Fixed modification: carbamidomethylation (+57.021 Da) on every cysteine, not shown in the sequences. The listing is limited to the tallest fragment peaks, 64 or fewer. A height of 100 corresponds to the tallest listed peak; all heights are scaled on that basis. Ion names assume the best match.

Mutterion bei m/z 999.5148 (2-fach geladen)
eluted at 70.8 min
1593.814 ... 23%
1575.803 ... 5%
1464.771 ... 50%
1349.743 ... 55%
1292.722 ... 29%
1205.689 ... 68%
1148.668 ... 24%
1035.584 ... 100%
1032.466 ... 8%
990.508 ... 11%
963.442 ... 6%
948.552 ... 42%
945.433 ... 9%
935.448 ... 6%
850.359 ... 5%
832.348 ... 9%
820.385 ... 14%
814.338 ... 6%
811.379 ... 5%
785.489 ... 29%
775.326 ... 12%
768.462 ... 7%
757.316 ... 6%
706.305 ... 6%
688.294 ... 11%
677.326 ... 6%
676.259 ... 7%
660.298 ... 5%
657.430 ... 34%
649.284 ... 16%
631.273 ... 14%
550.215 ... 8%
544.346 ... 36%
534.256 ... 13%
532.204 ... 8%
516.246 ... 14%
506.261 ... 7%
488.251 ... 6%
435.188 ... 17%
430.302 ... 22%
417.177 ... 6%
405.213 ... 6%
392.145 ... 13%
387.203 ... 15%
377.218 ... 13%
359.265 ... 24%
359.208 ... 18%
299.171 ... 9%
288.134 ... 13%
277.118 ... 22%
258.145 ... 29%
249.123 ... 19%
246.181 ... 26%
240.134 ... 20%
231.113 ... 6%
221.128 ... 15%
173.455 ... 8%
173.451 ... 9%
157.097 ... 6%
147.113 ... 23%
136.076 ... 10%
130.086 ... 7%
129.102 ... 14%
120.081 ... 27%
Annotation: 147.113 -> y1 +K | 246.181 -> y2 +V | 359.265 -> y3 +L | 430.302 -> y4 +A | 544.346 -> y5 +N | 657.430 -> y6 +L | 785.489 -> y7 +Q | 948.552 -> y8 +Y | 1035.584 -> y9 +S | 1148.668 -> y10 +L | 1205.689 -> y11 +G | 1292.722 -> y12 +S | 1349.743 -> y13 +G | 1464.771 -> y14 +D | 1593.814 -> y15 +E | 157.097 -> b2 +VG | 258.145 -> b3 +T | 405.213 -> b4 +F | 534.256 -> b5 +E | 649.284 -> b6 +D | 706.305 -> b7 +G | 850.359 -> b9 +SG | 963.442 -> b10 +L | 130.086 -> y1-NH3 | 768.462 -> y7-NH3 | 1575.803 -> y15-H2O | 240.134 -> b3-H2O | 387.203 -> b4-H2O | 516.246 -> b5-H2O | 631.273 -> b6-H2O | 688.294 -> b7-H2O | 775.326 -> b8-H2O | 832.348 -> b9-H2O | 945.433 -> b10-H2O | 1032.466 -> b11-H2O | 129.102 -> a2 | 377.218 -> a4 | 506.261 -> a5 | 935.448 -> a10 | 990.508 -> precursor-H2O++ | 221.128 -> int(TF-CO) | 231.113 -> int(TF-H2O) | 249.123 -> int(TF) | 277.118 -> int(FE) | 299.171 -> int(LNA) | 392.145 -> int(FED) | 435.188 -> int(GTFE) | 120.081 -> immonium F | 136.076 -> immonium Y
ID: VGTFEDGSGLSYQLNALVK - 98%
Mods: none
Error: +2.2 ppm
Intensity explained: 89%
Cleavages seen: 17 of 18
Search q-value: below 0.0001
Protein: Periplasmic protein (SMUL_1204, A0AA86AMF1)
Species: Sulfurospirillum multivorans
Order not fixed by the main ion series: V1-G2

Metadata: The study's record names Sulfurospirillum multivorans and Sulfurospirillum cavolei NBRC 109482. Recorded for this sample: material: cells; extract: crude extract, short SDS gel cleanup. Protease: trypsin. Measured on Orbitrap Fusion (HCD).